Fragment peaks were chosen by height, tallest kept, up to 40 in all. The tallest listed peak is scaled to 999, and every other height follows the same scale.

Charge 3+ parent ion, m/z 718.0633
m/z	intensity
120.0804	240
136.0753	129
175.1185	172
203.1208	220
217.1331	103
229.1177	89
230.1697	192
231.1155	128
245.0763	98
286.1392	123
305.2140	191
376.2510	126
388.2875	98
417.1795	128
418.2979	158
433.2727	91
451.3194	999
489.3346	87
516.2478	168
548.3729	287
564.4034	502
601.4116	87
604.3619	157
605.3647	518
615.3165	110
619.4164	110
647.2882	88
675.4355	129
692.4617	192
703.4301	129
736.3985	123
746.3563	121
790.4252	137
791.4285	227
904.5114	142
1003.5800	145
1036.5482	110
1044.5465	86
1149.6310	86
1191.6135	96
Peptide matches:
1) MVVDAVMMLDELLQLK[TMTpro], probability 0.90
Modifications: a TMTpro tag on K16
Elemental formula: C89[13C]7H167N19[15N]2O27S3
Precursor mass error: +0.1 ppm
Backbone bonds with an ion: 7 of 15
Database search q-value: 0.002
Source protein: T-complex protein 1 subunit eta (Cct7, P80313)
Location: 178-193
Order taken from the database: M1-V2, V3-A5, M8-L13
Assigned peaks: 451.32 = y1, 564.40 = y2, 203.12 = a2, 692.46 = y3, 305.21 = tag ion, 516.25 = b5, 675.44 = y3-NH3, 231.12 = b2, 417.18 = int DAVM, 286.14 = int VDA, 746.36 = b7, 615.32 = b6

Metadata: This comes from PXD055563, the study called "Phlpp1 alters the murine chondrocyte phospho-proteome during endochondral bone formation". The analysed material came from Mus musculus. Experimental condition: material: chondrocytes; extract: total protein (unenriched); fraction: 02. The proteins had been digested by trypsin. The mass spectrometer used for acquisition was Orbitrap Fusion Lumos.